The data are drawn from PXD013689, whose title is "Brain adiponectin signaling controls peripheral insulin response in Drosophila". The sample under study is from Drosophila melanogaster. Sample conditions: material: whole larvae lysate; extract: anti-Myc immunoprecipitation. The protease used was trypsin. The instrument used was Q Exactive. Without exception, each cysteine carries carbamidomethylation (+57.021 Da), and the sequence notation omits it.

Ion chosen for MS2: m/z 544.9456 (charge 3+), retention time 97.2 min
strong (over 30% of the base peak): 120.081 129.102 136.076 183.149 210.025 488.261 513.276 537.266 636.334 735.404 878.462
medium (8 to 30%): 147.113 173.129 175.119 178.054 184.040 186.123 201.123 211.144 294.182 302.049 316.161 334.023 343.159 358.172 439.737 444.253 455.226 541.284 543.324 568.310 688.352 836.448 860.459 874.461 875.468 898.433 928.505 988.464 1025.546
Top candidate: NKDPLNDTVVDQFK
Posterior probability: 0.99
Other possibilities: nothing close
Modified residues: none | Error: -0.3 ppm | Matched intensity: 37% | Bonds covered: 9 of 13 | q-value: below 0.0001 | Order not shown by the fragments: N1-D3, N6-D7, D11-Q12
Peak assignments:
mz,ion
636.334,y5
129.102,y1-H2O
735.404,y6
537.266,y4
120.081,Imm-F
147.113,y1
568.310,b5
358.172,b3
836.448,y7
294.182,y2
455.226,b4
343.159,internal LND
898.433,b8